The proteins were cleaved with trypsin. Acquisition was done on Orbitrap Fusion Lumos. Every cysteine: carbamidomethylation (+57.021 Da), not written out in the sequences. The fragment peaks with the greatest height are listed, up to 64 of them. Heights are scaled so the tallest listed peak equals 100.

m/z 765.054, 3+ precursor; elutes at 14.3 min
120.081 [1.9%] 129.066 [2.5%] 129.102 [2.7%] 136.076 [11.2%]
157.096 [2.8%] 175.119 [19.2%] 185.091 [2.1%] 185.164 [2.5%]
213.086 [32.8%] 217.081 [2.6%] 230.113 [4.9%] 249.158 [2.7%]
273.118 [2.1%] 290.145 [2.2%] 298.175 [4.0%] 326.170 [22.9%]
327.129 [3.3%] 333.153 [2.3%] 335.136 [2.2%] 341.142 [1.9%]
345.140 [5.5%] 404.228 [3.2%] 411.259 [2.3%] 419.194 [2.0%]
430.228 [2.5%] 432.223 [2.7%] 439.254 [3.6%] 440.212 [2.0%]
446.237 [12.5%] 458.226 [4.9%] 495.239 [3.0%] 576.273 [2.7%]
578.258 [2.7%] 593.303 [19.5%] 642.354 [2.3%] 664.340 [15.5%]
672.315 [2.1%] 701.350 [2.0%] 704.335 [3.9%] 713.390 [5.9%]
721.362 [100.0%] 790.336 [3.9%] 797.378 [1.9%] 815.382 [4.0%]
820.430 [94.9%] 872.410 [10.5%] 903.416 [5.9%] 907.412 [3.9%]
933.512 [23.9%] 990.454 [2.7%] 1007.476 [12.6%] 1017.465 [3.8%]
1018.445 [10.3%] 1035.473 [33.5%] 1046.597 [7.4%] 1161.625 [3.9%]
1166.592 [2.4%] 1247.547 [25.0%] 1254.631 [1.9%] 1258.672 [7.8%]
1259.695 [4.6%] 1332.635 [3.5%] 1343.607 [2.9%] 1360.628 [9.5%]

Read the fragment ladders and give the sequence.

The precursor appears at m/z 765.054 with charge 3+; its neutral mass is 2292.140 Da.

y series, reading in from the C-terminus, initial value water plus a proton (19.018):
y1 175.119: +156.101 = R
y2 290.145: +115.026 = D
y? 446.237: +156.092 = a gap that fits R, or G + V (order open)
y? 593.303: +147.066 = F
y? 664.340: +71.037 = A
y? 721.362: +57.022 = G
y? 820.430: +99.068 = V
y? 933.512: +113.082 = L/I
y? 1046.597: +113.085 = L/I
y? 1161.625: +115.028 = D
y? 1258.672: +97.047 = P
Mass difference, last y ion to MH+: 1034.48 = residues not identified by this step

Starting from a proton (1.007), the b series reads from the N-terminus:
b? 129.066: +128.059 = a gap that fits Q, or A + G (order open)
b? 230.113: +101.047 = T
b? 345.140: +115.027 = D
b? 458.226: +113.086 = L/I
b? 701.350: +243.124 = a gap that fits D + K, or R + S (order open)
b? 815.382: +114.032 = N
b? 872.410: +57.028 = G
b? 1035.473: +163.063 = Y
b? 1247.547: +212.074 = a gap that fits D + P (order open)
b? 1360.628: +113.081 = L/I

That gives <128.059>TDL<243.124>NGYPDLLVGAF<156.092>DR; these steps do not settle the rest. Read L as L or I.

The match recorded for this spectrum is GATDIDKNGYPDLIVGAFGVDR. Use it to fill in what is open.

Gap 128.059 -> GA (128.059)
Gap 243.124 -> DK (243.122)
Gap 156.092 -> GV (156.090)
Its calculated mass is 2292.139 Da, and the precursor gives 2292.140.

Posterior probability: 99%
Peak labels: {"175.12": "y1", "290.15": "y2", "446.24": "y4", "593.30": "y5", "664.34": "y6", "721.36": "y7", "820.43": "y8", "933.51": "y9", "1046.60": "y10", "1161.63": "y11", "1258.67": "y12", "129.07": "b2", "230.11": "b3", "345.14": "b4", "458.23": "b5", "701.35": "b7", "815.38": "b8", "872.41": "b9", "1035.47": "b10", "1247.55": "b12", "1360.63": "b13", "273.12": "y2-NH3", "576.27": "y5-NH3", "704.34": "y7-NH3", "327.13": "b4-H2O", "440.21": "b5-H2O", "797.38": "b8-H2O", "1017.47": "b10-H2O", "1018.45": "b10-NH3", "1343.61": "b13-NH3", "672.32": "b13-NH3²⁺", "430.23": "a5", "1007.48": "a10", "1332.64": "a13", "129.10": "internal-VG-CO", "157.10": "internal-VG", "185.09": "internal-PD-CO", "213.09": "internal-PD", "217.08": "internal-TD", "326.17": "internal-PDL", "333.15": "internal-GAFG", "335.14": "internal-NGY", "419.19": "internal-FGVD", "439.25": "internal-PDLI", "120.08": "imm. F", "136.08": "imm. Y"}